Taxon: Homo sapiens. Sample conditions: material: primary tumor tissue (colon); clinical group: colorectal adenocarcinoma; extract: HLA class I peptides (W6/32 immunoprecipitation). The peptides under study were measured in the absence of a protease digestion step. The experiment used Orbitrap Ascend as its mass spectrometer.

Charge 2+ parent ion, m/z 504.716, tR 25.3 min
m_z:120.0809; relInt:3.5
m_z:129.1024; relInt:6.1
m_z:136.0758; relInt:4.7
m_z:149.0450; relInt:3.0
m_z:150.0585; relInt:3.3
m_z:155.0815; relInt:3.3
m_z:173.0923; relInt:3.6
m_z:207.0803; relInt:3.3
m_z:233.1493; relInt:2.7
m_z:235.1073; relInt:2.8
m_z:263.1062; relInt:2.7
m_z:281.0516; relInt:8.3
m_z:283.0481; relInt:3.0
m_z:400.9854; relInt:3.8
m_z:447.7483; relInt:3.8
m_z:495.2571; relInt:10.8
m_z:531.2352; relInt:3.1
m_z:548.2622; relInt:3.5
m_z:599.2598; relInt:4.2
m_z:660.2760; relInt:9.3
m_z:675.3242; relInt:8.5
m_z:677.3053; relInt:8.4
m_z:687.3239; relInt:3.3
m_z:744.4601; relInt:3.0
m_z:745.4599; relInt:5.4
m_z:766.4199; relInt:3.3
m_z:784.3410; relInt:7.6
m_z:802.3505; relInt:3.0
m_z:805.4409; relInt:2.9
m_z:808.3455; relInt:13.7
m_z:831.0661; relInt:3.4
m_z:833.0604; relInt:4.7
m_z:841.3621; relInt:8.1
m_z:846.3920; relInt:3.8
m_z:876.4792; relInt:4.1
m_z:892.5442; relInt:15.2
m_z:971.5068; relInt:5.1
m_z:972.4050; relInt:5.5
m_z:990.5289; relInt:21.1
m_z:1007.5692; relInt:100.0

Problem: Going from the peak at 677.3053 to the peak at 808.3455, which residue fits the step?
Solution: Difference 131.0402, in line with methionine (M) (residue mass 131.0405).

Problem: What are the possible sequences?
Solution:
1. EAMERANGM (99%)

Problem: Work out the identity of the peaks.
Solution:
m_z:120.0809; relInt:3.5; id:?
m_z:129.1024; relInt:6.1; id:?
m_z:136.0758; relInt:4.7; id:?
m_z:149.0450; relInt:3.0; id:?
m_z:150.0585; relInt:3.3; id:y1
m_z:155.0815; relInt:3.3; id:?
m_z:173.0923; relInt:3.6; id:a2
m_z:207.0803; relInt:3.3; id:y2
m_z:233.1493; relInt:2.7; id:?
m_z:235.1073; relInt:2.8; id:?
m_z:263.1062; relInt:2.7; id:?
m_z:281.0516; relInt:8.3; id:?
m_z:283.0481; relInt:3.0; id:?
m_z:400.9854; relInt:3.8; id:?
m_z:447.7483; relInt:3.8; id:?
m_z:495.2571; relInt:10.8; id:?
m_z:531.2352; relInt:3.1; id:y5-NH3
m_z:548.2622; relInt:3.5; id:y5
m_z:599.2598; relInt:4.2; id:b5-H2O
m_z:660.2760; relInt:9.3; id:y6-NH3
m_z:675.3242; relInt:8.5; id:?
m_z:677.3053; relInt:8.4; id:y6
m_z:687.3239; relInt:3.3; id:?
m_z:744.4601; relInt:3.0; id:?
m_z:745.4599; relInt:5.4; id:?
m_z:766.4199; relInt:3.3; id:?
m_z:784.3410; relInt:7.6; id:b7-H2O
m_z:802.3505; relInt:3.0; id:b7
m_z:805.4409; relInt:2.9; id:?
m_z:808.3455; relInt:13.7; id:y7
m_z:831.0661; relInt:3.4; id:?
m_z:833.0604; relInt:4.7; id:?
m_z:841.3621; relInt:8.1; id:b8-H2O
m_z:846.3920; relInt:3.8; id:?
m_z:876.4792; relInt:4.1; id:?
m_z:892.5442; relInt:15.2; id:?
m_z:971.5068; relInt:5.1; id:?
m_z:972.4050; relInt:5.5; id:?
m_z:990.5289; relInt:21.1; id:?
m_z:1007.5692; relInt:100.0; id:?

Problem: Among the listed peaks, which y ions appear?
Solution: y1, y2, y5, y6 and y7.

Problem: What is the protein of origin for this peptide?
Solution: Transformer-2 protein homolog alpha (TRA2A, Q13595), residues 175 to 183.

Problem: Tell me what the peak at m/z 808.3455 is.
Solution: The signal at m/z 808.3455 is annotated y7: the last 7 residues (MERANGM), charge 1+.

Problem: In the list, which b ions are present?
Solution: b7.